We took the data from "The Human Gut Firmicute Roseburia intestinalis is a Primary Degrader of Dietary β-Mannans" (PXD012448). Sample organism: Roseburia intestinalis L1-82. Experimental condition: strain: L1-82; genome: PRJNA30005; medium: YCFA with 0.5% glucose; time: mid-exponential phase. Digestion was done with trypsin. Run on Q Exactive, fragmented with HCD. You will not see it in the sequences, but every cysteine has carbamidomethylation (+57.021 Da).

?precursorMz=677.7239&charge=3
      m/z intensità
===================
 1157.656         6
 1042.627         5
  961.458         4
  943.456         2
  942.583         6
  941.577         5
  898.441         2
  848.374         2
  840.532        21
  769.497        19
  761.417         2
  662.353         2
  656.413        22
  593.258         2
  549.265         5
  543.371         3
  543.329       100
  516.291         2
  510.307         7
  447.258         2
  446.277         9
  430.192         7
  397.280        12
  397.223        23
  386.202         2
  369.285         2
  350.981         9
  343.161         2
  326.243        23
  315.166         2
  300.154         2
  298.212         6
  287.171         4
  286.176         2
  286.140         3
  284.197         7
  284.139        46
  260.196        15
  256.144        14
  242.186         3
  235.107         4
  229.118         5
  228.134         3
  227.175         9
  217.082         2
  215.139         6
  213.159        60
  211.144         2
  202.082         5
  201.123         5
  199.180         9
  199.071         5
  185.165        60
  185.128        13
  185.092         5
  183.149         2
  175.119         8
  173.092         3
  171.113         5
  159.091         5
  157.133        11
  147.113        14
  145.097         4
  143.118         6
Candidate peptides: {"VILAYSGGLDTTAIIPWLK": "high"}
Modified residues: none | Molecular formula: C97H155N21O26 | Error: +2.3 ppm | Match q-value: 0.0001 | Taxon: Roseburia intestinalis | Neutral mass: 2030.150 Da | Order not shown by the fragments: V1-I2, Y5-G8
What each peak is: 143.118 [internal GL-CO], 145.097 [internal TA-CO], 147.113 [y1], 157.133 [internal LA-CO], 159.091 [imm W], 171.113 [internal GL], 173.092 [internal TA], 183.149 [internal IP-CO], 185.128 [internal LA], 185.165 [a2], 199.071 [internal DT-H2O], 199.180 [internal IL-CO], 201.123 [internal LD-CO], 202.082 [internal SGG], 211.144 [internal IP], 213.159 [b2], 217.082 [internal DT], 227.175 [internal IL], 228.134 [internal GGL], 229.118 [internal LD], 235.107 [internal AY], 242.186 [y2-H2O], 256.144 [internal PW-CO], 260.196 [y2], 284.139 [internal PW], 286.140 [internal GLD], 286.176 [internal TAI], 298.212 [internal ILA], 315.166 [internal SGGL], 326.243 [b3], 343.161 [internal GGLD], 369.285 [a4], 397.223 [internal IPW], 397.280 [b4], 446.277 [y3], 510.307 [internal IIPW], 543.329 [y4], 656.413 [y5], 761.417 [b8], 769.497 [y6], 840.532 [y7], 941.577 [y8], 942.583 [y8 iso1], 1042.627 [y9], 1157.656 [y10]